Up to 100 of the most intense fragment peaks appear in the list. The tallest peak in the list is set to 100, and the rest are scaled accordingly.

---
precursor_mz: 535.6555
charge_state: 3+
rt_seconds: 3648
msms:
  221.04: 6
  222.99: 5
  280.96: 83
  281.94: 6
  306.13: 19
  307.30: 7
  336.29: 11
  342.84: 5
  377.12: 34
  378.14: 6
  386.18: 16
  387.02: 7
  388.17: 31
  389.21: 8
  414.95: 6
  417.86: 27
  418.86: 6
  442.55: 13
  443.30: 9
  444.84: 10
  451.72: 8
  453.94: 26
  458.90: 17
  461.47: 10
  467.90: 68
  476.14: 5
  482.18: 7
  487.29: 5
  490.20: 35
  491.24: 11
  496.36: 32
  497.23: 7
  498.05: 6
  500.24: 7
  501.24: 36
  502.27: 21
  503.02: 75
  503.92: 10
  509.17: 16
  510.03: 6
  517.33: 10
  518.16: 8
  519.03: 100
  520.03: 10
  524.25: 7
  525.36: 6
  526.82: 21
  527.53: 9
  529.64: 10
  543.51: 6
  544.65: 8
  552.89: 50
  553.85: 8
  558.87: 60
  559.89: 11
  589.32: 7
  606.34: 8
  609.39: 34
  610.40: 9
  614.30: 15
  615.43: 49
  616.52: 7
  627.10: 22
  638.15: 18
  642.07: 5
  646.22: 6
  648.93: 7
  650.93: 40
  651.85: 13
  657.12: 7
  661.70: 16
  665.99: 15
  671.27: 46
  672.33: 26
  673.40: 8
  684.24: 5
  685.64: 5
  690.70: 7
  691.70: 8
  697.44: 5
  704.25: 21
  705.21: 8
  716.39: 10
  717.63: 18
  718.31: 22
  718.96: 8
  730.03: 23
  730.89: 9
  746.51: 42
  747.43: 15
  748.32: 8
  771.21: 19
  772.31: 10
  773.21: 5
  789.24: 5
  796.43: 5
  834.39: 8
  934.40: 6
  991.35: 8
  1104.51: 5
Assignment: LGIRPFSYGLIIQK, 0.99
Chemical formula: C77H125N19O18
Calculated mass: 1603.9450 Da
Precursor mass error: -0.2 ppm
Explained intensity: 38%
Bonds covered: 11 of 13
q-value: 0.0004
Residues whose order the peaks leave open: R4-F6
Annotation:
b8²⁺: 467.90
b10²⁺: 552.89
y6: 671.27
y13²⁺: 746.51
y4: 501.24
b7-H2O²⁺: 377.12
b11²⁺: 609.39
b9²⁺: 496.36
y3: 388.17
y7²⁺: 417.86
y6 13C: 672.33
b13²⁺: 730.03
y12²⁺: 718.31
b7: 771.21
b8-H2O²⁺: 458.90
b7²⁺: 386.18
y11²⁺: 661.70
b12²⁺: 665.99
y5: 614.30
y6²⁺: 336.29
p-H2O³⁺: 529.64
y8²⁺: 461.47
b7 13C: 772.31
y7: 834.39
b9: 991.35
y3 13C: 389.21
b8: 934.40
b10: 1104.51
b6: 684.24

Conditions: Peptides were generated by digestion with trypsin. How were the ions fragmented? By CID. Fragment m/z values are accurate only to about 0.5.